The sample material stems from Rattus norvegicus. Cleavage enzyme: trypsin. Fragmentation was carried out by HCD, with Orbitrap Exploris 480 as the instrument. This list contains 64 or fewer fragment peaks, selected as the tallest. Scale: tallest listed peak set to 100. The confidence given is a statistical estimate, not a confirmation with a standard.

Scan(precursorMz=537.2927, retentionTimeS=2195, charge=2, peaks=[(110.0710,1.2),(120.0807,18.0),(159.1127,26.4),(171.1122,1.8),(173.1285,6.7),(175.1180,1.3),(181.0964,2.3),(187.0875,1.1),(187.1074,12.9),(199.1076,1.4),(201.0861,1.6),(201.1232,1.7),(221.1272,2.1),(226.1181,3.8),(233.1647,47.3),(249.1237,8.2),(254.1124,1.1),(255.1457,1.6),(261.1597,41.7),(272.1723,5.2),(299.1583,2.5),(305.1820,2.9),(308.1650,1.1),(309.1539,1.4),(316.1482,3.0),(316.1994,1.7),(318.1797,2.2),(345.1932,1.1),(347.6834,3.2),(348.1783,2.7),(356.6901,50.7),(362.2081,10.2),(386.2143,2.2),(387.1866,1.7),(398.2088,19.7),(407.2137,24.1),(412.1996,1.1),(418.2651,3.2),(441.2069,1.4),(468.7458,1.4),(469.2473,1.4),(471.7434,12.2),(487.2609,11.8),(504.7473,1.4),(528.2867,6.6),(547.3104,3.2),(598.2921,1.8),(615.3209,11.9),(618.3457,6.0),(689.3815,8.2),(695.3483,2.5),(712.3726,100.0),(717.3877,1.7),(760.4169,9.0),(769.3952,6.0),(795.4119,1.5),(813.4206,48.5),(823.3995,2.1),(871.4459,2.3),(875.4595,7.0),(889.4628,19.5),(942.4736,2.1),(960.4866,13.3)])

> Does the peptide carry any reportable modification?
No reportable modification.

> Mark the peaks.
- y1 +R, 175.1180
- y2 +P, 272.1723
- y3 +N, 386.2143
- y4 +T, 487.2609
- y5 +Q, 615.3209
- y5^2, 308.1650
- y6 +P, 712.3726
- y6^2, 356.6901
- y7 +T, 813.4206
- y7^2, 407.2137
- y8 +F, 960.4866
- b2 +IF, 261.1597
- b3 +T, 362.2081
- y2-17, 255.1457
- y4-18, 469.2473
- y5-17, 598.2921
- y5-18^2, 299.1583
- y6-17, 695.3483
- y6-18^2, 347.6834
- y6-17^2, 348.1783
- y7-18, 795.4119
- y7-18^2, 398.2088
- y8-18, 942.4736
- y8-18^2, 471.7434
- a2, 233.1647
- parent-18^2, 528.2867
- int. TP-28, 171.1122
- int. TP-18, 181.0964
- int. TP, 199.1076
- int. FT-28, 221.1272
- int. PQ, 226.1181
- int. FT, 249.1237
- int. PQTN, 441.2069
- Imm-F, 120.0807

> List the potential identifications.
IFTPQTNPR, 99%
Looks chimeric with: SVEAAAELSAK [z=2] - b2 187.1074, y3 305.1820, b3 316.1482, b4 387.1866, y4 418.2651, y5 547.3104, y6 618.3457, y7 689.3815, y8 760.4169, y9 889.4628